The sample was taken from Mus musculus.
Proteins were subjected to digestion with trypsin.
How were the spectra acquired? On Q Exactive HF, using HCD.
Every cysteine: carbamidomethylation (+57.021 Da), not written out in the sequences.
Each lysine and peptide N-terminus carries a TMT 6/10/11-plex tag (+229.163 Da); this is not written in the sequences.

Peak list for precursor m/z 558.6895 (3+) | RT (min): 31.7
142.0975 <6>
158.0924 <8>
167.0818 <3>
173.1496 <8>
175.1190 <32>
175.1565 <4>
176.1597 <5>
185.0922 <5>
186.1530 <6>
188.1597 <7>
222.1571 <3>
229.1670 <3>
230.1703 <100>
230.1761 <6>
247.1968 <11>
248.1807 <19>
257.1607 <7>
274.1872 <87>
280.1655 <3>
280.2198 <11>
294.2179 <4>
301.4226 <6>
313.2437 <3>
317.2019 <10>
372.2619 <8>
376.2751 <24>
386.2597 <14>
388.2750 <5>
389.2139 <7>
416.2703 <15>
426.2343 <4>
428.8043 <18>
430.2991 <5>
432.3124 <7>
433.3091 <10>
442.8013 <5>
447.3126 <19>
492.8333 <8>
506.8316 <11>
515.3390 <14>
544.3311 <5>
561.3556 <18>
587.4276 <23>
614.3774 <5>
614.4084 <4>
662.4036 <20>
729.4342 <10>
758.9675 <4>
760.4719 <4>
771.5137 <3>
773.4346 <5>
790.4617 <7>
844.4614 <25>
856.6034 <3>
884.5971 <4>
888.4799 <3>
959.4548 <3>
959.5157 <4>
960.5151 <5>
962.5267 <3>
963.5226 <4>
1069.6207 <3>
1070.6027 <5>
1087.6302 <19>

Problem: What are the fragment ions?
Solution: 230.1703 -> cleaved tag, 294.2179 -> b(1)++, 376.2751 -> y(1)+, 386.2597 -> b(3)++, 426.2343 -> int(PSLQ), 442.8013 -> b(4)++, 447.3126 -> y(2)+, 506.8316 -> b(5)++, 544.3311 -> y(3)-NH3+, 561.3556 -> y(3)+, 587.4276 -> b(1)+, 614.3774 -> b(7)++, 662.4036 -> y(4)+, 771.5137 -> b(3)+, 773.4346 -> y(5)-NH3+, 790.4617 -> y(5)+, 856.6034 -> a(4)+, 884.5971 -> b(4)+, 1069.6207 -> y(8)-H2O+, 1070.6027 -> y(8)-NH3+, 1087.6302 -> y(8)+

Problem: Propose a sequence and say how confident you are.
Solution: KPSLQTNAK, confident

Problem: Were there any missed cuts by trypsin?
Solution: Missed cleavages: none.

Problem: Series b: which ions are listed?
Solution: b1, b3, b4, b5 and b7.

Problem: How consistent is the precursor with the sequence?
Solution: The expected m/z is 558.6888, making the error +1.3 ppm.